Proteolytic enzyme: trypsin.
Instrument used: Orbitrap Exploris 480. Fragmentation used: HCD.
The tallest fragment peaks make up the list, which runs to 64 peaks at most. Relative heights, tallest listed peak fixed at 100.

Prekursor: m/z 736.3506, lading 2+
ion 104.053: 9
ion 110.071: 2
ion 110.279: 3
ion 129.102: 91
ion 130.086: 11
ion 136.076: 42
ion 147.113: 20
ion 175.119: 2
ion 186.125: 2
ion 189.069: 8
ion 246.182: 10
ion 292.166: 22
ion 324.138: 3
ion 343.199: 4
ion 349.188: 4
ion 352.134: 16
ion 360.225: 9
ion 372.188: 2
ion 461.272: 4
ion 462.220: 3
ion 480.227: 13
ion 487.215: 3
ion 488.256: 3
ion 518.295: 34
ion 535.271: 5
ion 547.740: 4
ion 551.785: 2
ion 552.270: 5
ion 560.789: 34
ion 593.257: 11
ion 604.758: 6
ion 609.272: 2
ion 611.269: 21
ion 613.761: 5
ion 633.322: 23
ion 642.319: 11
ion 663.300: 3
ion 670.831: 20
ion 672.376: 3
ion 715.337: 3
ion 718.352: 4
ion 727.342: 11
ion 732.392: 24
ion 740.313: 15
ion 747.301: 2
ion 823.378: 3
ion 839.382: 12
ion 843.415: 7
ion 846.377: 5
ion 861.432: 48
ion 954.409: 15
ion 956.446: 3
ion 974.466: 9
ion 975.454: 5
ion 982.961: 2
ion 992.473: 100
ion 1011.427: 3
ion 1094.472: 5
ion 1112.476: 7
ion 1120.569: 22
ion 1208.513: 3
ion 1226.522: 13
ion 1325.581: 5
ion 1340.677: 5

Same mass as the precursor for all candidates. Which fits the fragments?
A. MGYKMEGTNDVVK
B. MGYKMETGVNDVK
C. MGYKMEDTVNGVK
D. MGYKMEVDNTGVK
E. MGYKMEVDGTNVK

Option E. Matching the b and y ions to the spectrum gives 19 for A, 19 for B, 19 for C, 23 for D and 26 for E.

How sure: 99%
What each peak is: y1+ = 147.11 | y2+ = 246.18 | y3+ = 360.23 | y4+ = 461.27 | y5+ = 518.30 | y6+ = 633.32 | y7+ = 732.39 | y8+ = 861.43 | y9+ = 992.47 | y10+ = 1120.57 | y10++ = 560.79 | y11++ = 642.32 | y12++ = 670.83 | b2+ = 189.07 | b3+ = 352.13 | b4+ = 480.23 | b5+ = 611.27 | b6+ = 740.31 | b7+ = 839.38 | b8+ = 954.41 | b9+ = 1011.43 | b10+ = 1112.48 | b11+ = 1226.52 | b11++ = 613.76 | b12+ = 1325.58 | b12++ = 663.30 | y1-H2O+ = 129.10 | y1-NH3+ = 130.09 | y3-NH3+ = 343.20 | y8-H2O+ = 843.42 | y9-H2O+ = 974.47 | y9-NH3+ = 975.45 | y10-H2O++ = 551.79 | y10-NH3++ = 552.27 | b4-H2O+ = 462.22 | b5-H2O+ = 593.26 | b10-H2O+ = 1094.47 | b10-H2O++ = 547.74 | b11-H2O+ = 1208.51 | b11-H2O++ = 604.76 | a3+ = 324.14 | prec-H2O++ = 727.34 | int YK = 292.17 | int GYK = 349.19 | int GTNV = 372.19 | int KMEV = 488.26 | immonium M = 104.05 | immonium Y = 136.08